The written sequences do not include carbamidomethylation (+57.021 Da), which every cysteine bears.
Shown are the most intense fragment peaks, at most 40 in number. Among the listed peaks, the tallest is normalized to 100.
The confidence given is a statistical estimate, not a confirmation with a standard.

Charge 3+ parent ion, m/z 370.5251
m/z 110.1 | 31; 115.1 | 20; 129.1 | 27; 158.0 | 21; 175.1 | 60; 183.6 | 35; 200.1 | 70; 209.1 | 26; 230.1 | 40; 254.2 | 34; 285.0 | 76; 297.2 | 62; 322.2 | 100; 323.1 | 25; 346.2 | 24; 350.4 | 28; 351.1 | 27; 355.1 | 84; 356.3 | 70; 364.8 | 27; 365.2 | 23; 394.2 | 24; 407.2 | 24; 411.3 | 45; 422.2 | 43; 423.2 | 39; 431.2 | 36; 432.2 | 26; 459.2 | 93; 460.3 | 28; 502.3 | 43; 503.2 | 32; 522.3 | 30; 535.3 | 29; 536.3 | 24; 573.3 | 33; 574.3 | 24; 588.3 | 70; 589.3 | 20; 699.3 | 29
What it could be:
- [Carbamyl]-RPPQEHFR: fairly confident, 85%
- another sequence or form: doubtful, 15%
Modified residues: carbamylation on the N-terminus | Molecular formula: C48H72N18O13 | Error: +0.8 ppm | Intensity explained: 45% | Cleavages seen: 7 of 7 | Source protein: RNA-binding protein 12B (RBM12B, Q8IXT5) | Protein's organism: Homo sapiens | Order not shown by the fragments: none
Peak annotations: 322.2 [y2]; 459.2 [y3]; 200.1 [b1]; 588.3 [y4]; 297.2 [b2]; 175.1 [y1]; 230.1 [y3^2]; 110.1 [immonium H]; 522.3 [b4]; 699.3 [y5-NH3]; 460.3 [y3 iso1]; 364.8 [prec-H2O^3]; 407.2 [y6^2]; 394.2 [b3]; 158.0 [y1-NH3]; 589.3 [y4 iso1]

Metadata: Taxon: Homo sapiens. Digestion protease: trypsin. Fragmentation was carried out by HCD, with Orbitrap Fusion Lumos as the instrument. Low-resolution MS/MS; allow 0.5 m/z on fragment masses.